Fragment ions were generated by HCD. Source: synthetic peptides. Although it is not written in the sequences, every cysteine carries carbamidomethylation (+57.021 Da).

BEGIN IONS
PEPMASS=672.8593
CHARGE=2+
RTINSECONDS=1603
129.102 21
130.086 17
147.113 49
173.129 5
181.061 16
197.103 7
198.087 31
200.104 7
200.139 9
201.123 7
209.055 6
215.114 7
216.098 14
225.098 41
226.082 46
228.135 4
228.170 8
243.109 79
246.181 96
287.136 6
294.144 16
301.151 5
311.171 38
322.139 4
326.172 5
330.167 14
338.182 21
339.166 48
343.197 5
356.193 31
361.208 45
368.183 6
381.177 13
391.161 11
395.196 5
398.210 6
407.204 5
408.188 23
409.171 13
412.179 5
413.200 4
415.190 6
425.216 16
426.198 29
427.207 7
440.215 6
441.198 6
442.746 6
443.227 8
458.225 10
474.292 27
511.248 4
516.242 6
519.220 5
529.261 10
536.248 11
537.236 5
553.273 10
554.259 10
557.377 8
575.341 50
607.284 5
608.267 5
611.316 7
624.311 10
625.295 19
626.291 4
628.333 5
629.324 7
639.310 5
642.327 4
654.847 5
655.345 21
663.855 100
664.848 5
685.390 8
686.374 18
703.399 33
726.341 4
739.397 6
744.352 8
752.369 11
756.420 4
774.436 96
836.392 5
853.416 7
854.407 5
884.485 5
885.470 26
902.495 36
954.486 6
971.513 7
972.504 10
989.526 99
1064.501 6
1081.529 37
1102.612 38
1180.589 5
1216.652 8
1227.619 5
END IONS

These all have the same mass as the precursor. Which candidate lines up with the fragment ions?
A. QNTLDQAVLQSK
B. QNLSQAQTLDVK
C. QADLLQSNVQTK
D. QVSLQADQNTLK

Answer B: QNLSQAQTLDVK.

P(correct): 99%
Assignments:
mz,ion
663.855,precursor-H2O++
989.526,y_9
246.181,y_2
774.436,y_7
243.109,b_2
575.341,y_5
147.113,y_1
339.166,b_3-NH3
226.082,b_2-NH3
361.208,y_3
225.098,b_2-H2O
1102.612,y_10
1081.529,b_10-H2O
902.495,y_8
703.399,y_6
198.087,int. SQ-H2O
356.193,b_3
426.198,b_4-NH3
474.292,y_4
885.470,y_8-NH3
129.102,y_1-H2O
338.182,b_3-H2O
625.295,b_6-NH3
686.374,y_6-NH3
130.086,y_1-NH3
425.216,b_4-H2O
330.167,int. TLD
216.098,int. SQ
752.369,b_7-H2O
972.504,y_9-NH3
624.311,b_6-H2O
553.273,b_5-H2O
458.225,int. QTLD
554.259,b_5-NH3
200.139,int. NL-CO
443.227,b_4
228.170,y_2-H2O
685.390,y_6-H2O
1216.652,y_11
853.416,b_8-H2O
971.513,y_9-H2O
200.104,int. QA
215.114,a_2
201.123,int. LS
442.746,y_8-H2O++
287.136,int. SQA
415.190,int. SQAQ
884.485,y_8-H2O
1180.589,b_11-H2O
343.197,y_3-H2O
301.151,int. AQT
854.407,b_8-NH3
173.129,int. LS-CO
642.327,b_6
228.135,int. NL
756.420,y_7-H2O